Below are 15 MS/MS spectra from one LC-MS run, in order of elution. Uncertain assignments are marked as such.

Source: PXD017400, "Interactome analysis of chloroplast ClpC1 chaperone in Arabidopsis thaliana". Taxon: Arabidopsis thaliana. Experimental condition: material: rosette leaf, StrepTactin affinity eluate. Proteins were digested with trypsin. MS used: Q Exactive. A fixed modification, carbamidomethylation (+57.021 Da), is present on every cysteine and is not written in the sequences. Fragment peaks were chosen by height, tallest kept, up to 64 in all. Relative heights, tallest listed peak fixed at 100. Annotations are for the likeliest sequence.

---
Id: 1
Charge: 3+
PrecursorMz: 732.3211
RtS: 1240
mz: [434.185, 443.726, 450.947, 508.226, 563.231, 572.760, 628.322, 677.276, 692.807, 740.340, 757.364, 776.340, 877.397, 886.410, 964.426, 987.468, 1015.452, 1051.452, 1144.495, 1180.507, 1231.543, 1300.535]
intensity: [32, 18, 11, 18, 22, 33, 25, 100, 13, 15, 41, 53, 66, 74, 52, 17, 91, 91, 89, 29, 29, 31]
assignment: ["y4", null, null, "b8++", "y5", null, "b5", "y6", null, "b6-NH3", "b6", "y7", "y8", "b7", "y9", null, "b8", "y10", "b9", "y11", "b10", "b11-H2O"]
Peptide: WGRVEEEEESSTVNEGDDK [99%]

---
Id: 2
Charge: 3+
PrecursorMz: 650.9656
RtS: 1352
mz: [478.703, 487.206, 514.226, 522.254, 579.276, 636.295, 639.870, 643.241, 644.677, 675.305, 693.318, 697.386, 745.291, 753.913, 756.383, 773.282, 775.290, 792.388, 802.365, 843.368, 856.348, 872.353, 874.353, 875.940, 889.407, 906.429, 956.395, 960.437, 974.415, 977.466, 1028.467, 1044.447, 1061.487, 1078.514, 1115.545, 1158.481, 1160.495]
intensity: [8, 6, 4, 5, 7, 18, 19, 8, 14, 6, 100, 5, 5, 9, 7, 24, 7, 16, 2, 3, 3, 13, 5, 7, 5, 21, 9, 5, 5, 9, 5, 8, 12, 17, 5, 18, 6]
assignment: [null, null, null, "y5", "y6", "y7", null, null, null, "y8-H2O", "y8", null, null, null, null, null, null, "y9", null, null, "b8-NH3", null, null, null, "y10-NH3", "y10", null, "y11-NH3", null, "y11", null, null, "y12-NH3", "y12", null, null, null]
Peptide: MVGENNEVTANVGGGSSSNK [90%]

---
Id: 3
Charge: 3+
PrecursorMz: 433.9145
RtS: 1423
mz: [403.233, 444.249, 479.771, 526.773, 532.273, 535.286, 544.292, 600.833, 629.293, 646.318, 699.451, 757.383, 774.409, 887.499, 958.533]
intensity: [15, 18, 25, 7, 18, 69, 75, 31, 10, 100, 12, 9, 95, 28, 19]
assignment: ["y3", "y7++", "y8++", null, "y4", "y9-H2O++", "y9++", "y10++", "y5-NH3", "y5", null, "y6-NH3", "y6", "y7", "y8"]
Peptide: VIEAIKNELDR [99%]

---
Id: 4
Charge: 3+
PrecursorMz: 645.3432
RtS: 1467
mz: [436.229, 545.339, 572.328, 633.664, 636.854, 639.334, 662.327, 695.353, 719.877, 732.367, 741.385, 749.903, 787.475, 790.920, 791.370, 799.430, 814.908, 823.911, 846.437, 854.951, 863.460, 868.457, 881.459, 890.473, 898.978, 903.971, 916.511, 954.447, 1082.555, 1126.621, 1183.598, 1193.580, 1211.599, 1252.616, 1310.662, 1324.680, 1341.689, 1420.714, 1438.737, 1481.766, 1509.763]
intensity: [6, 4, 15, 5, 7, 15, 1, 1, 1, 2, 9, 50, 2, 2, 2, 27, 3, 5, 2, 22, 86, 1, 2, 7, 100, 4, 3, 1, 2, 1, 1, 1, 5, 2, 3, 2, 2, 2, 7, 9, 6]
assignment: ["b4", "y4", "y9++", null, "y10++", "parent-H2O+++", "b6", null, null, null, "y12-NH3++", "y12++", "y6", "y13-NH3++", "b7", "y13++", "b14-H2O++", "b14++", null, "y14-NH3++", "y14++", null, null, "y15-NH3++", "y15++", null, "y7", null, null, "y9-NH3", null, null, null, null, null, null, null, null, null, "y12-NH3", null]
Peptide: HAQVPEEARELEKELR [99%]

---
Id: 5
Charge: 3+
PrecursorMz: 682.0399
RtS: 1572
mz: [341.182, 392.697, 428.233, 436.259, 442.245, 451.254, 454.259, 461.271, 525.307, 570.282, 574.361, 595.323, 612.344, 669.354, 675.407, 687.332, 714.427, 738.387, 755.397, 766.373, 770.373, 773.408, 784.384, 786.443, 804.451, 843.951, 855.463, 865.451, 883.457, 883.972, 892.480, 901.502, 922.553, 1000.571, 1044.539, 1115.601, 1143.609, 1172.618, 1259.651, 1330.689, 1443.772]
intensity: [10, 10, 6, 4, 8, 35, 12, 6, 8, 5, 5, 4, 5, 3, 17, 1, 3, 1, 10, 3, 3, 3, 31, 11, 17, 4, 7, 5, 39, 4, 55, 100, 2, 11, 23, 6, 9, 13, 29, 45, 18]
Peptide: no reliable match

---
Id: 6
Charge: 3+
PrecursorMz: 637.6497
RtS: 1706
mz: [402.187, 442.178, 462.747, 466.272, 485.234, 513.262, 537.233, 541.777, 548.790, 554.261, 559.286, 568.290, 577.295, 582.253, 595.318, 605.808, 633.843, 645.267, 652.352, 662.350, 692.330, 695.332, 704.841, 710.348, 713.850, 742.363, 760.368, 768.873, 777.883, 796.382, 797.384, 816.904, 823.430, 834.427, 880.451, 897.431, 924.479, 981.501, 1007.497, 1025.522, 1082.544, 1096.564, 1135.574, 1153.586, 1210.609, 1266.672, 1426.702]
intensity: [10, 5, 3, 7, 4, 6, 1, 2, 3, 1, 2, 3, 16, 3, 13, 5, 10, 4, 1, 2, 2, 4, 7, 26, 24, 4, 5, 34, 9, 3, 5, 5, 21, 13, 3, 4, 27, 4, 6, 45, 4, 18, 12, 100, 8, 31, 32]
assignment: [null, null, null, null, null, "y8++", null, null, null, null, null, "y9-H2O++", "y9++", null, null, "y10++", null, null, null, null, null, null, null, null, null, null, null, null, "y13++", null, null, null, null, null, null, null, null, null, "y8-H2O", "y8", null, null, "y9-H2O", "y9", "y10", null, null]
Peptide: NIESKEGQGEEYIKMR [90%]

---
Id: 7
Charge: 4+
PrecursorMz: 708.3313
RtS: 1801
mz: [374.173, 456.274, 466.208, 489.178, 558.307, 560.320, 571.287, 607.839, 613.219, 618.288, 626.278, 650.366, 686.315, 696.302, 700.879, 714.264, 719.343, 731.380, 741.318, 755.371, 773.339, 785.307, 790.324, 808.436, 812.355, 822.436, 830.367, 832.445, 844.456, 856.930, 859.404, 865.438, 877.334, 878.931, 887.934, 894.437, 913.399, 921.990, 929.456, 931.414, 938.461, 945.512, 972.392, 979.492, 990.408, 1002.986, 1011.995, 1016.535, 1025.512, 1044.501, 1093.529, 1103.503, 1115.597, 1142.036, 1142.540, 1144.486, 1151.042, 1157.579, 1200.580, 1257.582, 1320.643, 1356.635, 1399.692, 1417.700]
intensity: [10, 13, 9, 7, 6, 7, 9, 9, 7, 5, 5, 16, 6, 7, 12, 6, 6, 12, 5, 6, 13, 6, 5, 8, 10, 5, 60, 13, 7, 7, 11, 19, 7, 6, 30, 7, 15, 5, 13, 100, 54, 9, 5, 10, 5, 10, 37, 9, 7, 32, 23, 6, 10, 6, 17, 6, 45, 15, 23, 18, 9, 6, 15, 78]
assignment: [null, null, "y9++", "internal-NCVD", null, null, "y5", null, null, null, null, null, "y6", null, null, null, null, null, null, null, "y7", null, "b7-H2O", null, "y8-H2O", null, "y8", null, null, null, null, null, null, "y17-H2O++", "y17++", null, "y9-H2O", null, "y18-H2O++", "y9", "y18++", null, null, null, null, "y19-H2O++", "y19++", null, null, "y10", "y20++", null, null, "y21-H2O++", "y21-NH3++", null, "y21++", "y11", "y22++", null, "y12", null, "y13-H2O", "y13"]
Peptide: GVNCVDYFTGGDKPYLITGSDDHTAK [99%]

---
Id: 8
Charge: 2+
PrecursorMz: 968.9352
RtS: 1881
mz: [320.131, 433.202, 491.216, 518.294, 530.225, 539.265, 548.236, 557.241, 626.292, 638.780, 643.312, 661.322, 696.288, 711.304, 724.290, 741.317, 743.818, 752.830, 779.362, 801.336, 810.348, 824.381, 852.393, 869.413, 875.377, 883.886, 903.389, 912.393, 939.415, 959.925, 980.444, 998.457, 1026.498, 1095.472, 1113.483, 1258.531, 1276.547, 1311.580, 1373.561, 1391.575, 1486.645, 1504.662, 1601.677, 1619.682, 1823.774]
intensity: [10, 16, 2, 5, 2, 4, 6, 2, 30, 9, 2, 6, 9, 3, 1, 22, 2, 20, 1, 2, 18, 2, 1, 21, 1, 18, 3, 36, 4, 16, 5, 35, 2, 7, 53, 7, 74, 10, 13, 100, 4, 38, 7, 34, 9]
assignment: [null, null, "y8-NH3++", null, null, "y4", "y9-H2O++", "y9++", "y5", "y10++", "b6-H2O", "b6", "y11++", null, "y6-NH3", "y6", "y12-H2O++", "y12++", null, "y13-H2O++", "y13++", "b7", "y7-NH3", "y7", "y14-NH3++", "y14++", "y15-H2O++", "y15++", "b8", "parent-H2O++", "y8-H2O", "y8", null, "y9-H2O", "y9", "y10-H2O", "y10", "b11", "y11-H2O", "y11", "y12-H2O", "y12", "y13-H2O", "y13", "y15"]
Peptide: IGFDLDYDEKDSSYNR [99%]

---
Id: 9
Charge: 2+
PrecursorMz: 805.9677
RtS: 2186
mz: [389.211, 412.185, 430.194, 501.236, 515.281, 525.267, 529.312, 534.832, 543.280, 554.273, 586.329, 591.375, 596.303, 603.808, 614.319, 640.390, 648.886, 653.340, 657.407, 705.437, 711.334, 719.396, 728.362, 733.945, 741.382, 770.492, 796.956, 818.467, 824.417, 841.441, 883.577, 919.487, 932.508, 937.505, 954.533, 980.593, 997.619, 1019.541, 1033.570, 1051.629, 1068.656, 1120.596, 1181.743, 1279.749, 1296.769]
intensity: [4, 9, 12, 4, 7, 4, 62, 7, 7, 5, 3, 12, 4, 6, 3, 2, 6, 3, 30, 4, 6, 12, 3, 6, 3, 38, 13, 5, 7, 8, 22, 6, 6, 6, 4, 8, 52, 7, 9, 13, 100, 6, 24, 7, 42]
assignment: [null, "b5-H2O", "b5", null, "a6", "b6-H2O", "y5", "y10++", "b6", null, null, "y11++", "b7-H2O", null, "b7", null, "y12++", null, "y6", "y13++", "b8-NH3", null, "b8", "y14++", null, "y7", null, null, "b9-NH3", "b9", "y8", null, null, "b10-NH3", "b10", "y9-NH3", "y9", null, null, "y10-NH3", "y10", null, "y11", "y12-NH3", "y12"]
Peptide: GSGLDIANLLKPSLGR [99%]

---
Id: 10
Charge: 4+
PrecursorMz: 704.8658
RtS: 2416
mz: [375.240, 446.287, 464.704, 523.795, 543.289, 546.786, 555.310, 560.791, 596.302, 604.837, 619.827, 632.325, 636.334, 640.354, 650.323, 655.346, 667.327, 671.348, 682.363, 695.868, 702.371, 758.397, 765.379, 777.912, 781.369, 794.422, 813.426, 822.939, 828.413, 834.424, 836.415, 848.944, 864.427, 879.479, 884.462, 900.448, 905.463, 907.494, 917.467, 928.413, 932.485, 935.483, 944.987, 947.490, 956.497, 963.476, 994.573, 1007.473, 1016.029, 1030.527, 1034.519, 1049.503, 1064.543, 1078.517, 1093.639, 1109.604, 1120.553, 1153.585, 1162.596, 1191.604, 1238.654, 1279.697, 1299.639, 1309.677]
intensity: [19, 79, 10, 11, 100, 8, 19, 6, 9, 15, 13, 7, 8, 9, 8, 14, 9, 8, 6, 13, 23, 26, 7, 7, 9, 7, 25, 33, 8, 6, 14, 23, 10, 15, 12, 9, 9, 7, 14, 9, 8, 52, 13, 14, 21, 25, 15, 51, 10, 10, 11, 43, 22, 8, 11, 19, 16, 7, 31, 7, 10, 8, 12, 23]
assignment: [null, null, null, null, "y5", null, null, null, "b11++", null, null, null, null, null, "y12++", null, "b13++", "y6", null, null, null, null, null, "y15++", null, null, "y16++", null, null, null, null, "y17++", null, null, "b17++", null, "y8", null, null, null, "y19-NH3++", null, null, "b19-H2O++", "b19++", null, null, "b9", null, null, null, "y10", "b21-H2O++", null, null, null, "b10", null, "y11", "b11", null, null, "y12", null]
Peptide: LYEEKGTDALAAALAHLSGFSQPPSSR [90%]

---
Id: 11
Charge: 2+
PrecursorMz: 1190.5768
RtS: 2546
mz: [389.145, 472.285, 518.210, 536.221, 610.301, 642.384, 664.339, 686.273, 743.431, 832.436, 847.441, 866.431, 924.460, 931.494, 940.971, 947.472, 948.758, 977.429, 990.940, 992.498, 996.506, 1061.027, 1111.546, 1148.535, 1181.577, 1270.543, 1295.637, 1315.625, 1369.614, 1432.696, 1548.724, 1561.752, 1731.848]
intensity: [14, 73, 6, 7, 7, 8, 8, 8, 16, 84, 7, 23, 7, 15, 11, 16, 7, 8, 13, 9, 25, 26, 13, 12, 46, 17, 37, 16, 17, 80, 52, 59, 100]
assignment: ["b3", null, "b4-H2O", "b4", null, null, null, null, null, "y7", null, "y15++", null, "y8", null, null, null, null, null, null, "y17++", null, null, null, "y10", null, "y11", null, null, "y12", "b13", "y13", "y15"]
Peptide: SWDFLGLEHNSYVPSSSIWR [90%]

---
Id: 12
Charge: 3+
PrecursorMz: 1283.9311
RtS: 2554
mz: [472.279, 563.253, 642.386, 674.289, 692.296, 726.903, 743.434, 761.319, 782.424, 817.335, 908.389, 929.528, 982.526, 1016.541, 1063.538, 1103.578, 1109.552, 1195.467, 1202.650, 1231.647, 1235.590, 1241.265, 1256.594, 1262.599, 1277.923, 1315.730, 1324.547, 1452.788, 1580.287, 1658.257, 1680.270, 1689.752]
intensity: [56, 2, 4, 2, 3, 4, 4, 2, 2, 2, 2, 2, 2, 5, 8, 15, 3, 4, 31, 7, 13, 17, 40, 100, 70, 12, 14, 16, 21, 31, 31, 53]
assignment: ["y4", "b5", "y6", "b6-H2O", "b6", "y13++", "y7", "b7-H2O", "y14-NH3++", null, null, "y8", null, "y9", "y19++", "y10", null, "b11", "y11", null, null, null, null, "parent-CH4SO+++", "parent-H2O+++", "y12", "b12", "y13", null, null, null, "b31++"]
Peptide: EM(ox)SKAESETGEEGPM(ox)VTESDIQHIVSSWTGIPVEK [90%]

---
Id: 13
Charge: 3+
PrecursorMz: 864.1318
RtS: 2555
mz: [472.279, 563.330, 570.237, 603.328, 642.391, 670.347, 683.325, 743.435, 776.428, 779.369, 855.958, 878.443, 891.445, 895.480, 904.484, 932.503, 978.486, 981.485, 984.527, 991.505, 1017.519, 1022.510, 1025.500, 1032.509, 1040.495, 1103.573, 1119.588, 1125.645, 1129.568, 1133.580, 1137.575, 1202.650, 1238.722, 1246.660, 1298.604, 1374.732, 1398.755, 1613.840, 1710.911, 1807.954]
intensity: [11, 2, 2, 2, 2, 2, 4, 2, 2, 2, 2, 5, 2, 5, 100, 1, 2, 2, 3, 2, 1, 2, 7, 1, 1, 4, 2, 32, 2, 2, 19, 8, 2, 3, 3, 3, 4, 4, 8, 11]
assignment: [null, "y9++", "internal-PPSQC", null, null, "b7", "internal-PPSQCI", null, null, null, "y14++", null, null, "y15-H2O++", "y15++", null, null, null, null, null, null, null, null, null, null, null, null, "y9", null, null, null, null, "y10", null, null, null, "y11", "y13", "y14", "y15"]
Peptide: EVIGVDGIPPSQCIPEITHFILR [90%]

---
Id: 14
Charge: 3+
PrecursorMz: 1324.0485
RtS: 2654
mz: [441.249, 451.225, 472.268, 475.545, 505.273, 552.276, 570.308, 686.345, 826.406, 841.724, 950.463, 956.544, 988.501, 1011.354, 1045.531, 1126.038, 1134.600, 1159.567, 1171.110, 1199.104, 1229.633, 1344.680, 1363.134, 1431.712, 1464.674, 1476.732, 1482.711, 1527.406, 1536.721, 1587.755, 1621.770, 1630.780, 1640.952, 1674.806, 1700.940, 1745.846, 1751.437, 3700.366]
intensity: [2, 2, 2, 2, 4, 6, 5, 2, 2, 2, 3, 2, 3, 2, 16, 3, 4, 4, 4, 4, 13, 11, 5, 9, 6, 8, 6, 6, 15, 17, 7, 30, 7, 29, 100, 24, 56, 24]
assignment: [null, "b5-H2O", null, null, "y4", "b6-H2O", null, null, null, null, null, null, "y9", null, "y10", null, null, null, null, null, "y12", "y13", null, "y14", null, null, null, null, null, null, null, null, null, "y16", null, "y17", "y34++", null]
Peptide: GPNTVTPEILKPDVIGPGVNILAGWSDAIGPTGLDKDSR [90%]

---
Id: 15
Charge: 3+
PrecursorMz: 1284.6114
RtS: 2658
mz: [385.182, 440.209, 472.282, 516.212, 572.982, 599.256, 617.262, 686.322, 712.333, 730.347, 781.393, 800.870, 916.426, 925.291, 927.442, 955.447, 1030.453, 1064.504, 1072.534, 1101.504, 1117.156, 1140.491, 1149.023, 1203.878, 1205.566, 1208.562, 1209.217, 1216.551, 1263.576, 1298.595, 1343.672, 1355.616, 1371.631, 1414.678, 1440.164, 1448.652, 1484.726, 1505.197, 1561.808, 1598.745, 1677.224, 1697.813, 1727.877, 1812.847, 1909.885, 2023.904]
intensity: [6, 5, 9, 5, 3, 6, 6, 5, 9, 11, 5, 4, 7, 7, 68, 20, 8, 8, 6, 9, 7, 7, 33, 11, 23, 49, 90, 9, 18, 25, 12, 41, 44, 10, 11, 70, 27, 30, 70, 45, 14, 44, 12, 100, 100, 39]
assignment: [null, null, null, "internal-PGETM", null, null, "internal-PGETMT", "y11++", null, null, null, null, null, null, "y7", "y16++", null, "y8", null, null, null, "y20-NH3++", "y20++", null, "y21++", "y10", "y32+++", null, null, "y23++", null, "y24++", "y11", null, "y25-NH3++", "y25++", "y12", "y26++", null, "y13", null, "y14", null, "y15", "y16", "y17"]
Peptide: LIPGETMTLWNADIGSENPDVNLYGSHPFYMDVR [90%]